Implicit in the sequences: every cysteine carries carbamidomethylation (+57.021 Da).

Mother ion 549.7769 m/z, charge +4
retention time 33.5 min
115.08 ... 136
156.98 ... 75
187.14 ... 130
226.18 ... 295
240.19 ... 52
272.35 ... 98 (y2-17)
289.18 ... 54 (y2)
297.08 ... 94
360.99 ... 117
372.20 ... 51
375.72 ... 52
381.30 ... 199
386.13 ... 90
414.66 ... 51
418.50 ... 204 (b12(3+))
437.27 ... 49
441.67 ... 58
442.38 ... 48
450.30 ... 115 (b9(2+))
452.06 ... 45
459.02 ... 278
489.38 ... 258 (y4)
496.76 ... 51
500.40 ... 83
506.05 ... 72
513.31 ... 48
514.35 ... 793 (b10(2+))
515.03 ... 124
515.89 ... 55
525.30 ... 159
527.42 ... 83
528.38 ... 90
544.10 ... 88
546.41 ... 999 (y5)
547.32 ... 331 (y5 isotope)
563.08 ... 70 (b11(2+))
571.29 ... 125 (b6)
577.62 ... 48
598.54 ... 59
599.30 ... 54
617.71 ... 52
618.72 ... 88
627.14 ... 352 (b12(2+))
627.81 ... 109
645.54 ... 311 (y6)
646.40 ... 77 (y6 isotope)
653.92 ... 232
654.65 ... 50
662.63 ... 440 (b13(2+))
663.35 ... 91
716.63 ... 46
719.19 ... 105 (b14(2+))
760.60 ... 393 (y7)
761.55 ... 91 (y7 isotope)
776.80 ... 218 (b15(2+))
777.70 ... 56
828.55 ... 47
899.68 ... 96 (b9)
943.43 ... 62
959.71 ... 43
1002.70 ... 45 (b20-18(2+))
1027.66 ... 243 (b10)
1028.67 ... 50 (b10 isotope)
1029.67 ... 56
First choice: GAAHPHEAQQPQALDVGSLNR
Posterior probability: 99%
Calculated mass: 2195.0832 Da | Mass error: -2.1 ppm | Explained intensity: 59% | Bond coverage: 11 of 20 | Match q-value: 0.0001 | Neutral mass: 2195.078 Da | Residues whose order the peaks leave open: G1-H6, E7-Q9, S18-L19, N20-R21

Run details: Sample source (organism): Methylorubrum extorquens PA1. Sample details: strain: PA1; material: bacterial cells. The enzyme used for digestion was trypsin. How were the spectra acquired? On Orbitrap Fusion, using HCD. Low-resolution MS/MS; allow 0.5 m/z on fragment masses.